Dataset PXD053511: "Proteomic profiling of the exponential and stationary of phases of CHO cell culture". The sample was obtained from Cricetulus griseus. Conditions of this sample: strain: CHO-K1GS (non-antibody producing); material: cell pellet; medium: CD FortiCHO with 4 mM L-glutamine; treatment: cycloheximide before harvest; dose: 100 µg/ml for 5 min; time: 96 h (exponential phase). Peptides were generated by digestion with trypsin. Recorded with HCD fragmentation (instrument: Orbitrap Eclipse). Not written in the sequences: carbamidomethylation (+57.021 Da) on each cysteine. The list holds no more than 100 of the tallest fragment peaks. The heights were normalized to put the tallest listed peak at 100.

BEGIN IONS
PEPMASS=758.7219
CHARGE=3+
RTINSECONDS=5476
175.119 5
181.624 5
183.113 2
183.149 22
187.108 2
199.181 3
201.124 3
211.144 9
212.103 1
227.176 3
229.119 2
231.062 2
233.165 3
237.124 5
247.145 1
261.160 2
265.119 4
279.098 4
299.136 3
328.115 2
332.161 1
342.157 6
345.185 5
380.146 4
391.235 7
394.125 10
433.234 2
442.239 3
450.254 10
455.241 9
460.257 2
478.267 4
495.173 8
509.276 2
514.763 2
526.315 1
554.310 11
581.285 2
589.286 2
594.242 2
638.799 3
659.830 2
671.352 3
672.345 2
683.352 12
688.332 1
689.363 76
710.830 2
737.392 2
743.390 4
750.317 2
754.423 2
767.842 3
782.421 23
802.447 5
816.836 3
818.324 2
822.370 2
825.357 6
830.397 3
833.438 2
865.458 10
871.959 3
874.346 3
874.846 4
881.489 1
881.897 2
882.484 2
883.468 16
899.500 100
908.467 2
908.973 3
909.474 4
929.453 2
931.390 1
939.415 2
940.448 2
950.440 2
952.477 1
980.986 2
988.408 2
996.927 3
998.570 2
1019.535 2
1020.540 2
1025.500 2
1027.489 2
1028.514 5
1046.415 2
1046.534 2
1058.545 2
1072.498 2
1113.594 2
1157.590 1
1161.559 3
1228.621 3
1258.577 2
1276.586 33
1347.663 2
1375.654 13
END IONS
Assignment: GFHLVEVTYDDVPIPNSPFK
Chance of being right: 0.99
Modifications: none
Formula: C107H156N24O31
Error: +3.1 ppm
Cleavages seen: 14 of 19
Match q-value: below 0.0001
Annotated peaks:
183.113  VT-H2O internal
183.149  PI-CO internal
201.124  VT internal
211.144  PI internal
212.103  PN internal
229.119  VE internal
231.062  DD internal
237.124  TY-CO internal
265.119  TY internal
279.098  YD internal
299.136  PNS internal
332.161  SPF internal
342.157  b3
345.185  y6^2+
380.146  TYD internal
391.235  y3
394.125  YDD internal
433.234  b8-H2O^2+
442.239  b8^2+
450.254  y8^2+
455.241  b4
460.257  y4-H2O
478.267  y4
495.173  TYDD internal
509.276  PIPNS internal
514.763  b9-H2O^2+
526.315  a5
554.310  b5
581.285  b10^2+
638.799  b11^2+
671.352  y6-H2O
683.352  b6
688.332  b12^2+
689.363  y6
754.423  a7
782.421  b7
802.447  y7
865.458  b8-H2O
881.489  y8-H2O
883.468  b8
899.500  y8
998.570  y9
1028.514  b9-H2O
1046.534  b9
1113.594  y10
1161.559  b10
1228.621  y11
1258.577  b11-H2O
1276.586  b11
1347.663  a12
1375.654  b12